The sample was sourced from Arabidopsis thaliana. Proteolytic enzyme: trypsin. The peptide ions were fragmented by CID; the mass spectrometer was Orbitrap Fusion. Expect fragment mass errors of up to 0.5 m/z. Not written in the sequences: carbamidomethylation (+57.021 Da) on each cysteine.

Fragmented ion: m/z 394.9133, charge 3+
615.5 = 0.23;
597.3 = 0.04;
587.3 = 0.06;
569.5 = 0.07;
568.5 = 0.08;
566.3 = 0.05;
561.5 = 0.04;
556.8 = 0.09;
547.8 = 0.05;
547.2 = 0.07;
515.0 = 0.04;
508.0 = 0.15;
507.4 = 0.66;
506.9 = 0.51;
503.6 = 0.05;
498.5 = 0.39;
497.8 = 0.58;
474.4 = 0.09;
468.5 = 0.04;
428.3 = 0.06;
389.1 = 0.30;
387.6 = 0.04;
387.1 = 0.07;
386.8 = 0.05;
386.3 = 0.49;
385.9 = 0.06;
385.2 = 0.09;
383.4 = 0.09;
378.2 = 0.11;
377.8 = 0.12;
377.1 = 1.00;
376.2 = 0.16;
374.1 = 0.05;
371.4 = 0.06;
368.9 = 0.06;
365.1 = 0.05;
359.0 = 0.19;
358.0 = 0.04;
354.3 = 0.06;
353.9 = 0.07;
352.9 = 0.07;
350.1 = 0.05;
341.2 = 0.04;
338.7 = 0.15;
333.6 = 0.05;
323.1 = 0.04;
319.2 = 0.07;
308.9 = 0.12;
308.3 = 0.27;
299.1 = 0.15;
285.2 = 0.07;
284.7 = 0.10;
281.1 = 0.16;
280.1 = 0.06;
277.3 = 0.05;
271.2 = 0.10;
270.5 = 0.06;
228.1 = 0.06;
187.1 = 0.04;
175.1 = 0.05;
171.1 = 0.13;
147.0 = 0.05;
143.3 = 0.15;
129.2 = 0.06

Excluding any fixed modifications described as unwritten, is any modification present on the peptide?
No, there is none to report.

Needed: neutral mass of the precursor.
1181.718 Da, from (m/z − 1.00728) × 3.

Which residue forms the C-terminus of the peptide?
K, that is, lysine.

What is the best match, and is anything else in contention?
AVGKVLPSLNGK [very high]

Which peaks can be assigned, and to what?
m/z 147.0: y_1
m/z 171.1: b_2
m/z 284.7: b_6^2+
m/z 308.3: y_6^2+
m/z 377.1: b_8^2+
m/z 389.1: precursor-H2O^3+
m/z 506.9: y_10^2+
m/z 556.8: y_11^2+
m/z 568.5: b_6
m/z 615.5: y_6

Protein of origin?
Glyceraldehyde-3-phosphate dehydrogenase GAPC2, cytosolic (GAPC2, Q9FX54), residues 220 to 231; the same sequence is also encoded elsewhere (other genes: 1).

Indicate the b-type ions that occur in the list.
b2, b6 and b8.